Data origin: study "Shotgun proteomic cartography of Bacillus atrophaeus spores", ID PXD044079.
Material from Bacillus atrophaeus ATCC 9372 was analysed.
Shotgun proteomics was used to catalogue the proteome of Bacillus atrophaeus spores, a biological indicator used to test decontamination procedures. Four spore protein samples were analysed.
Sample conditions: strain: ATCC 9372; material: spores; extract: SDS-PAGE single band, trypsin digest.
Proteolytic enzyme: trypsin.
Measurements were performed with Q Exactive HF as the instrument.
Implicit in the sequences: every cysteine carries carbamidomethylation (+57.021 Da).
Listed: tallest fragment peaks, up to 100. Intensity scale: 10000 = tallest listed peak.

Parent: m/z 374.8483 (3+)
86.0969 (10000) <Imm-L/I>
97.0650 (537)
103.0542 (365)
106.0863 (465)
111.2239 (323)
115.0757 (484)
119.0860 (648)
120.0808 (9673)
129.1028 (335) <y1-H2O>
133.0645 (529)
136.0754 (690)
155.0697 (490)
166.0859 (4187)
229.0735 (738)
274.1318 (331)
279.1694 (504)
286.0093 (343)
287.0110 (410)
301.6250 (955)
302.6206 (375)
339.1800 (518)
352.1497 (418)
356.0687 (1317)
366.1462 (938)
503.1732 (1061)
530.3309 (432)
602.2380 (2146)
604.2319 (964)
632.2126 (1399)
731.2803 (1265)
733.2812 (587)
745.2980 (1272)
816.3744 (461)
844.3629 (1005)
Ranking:
#1 KGIEMCEQK | 0.60
Observed mass: 1121.523 Da